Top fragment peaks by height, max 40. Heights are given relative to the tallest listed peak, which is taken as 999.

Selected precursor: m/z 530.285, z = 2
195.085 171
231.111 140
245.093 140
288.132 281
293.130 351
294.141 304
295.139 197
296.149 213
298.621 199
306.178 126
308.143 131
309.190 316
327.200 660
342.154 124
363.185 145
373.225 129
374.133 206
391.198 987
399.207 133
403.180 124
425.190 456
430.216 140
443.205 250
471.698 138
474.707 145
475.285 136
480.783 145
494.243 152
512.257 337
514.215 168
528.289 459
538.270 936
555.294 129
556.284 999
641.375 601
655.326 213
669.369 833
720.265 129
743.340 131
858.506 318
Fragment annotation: 294.141 (y2) | 391.198 (y3) | 309.190 (y5 2+) | 195.085 (b2) | 342.154 (b3) | 443.205 (b4) | 556.284 (b5) | 669.369 (b6) | 327.200 (y3-CH4SO) | 858.506 (y8-CH4SO) | 425.190 (b4-H2O) | 538.270 (b5-H2O) | 528.289 (a5) | 641.375 (a6) | 245.093 (int PM[Oxidation]) | 475.285 (int FTLI)
Peptide: HGFTLIPM[Oxidation]K, 95%
Modifications: oxidation on M8 | Elemental formula: C49H78N12O12S | Theoretical neutral mass: 1058.5583 Da | Matched intensity: 65% | Bond coverage: 6 of 8 | Observed mass: 1058.555 Da | Order taken from the database: H1-G2, M8-K9

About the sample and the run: The digest was prepared with trypsin. MS/MS acquired on timsTOF Pro.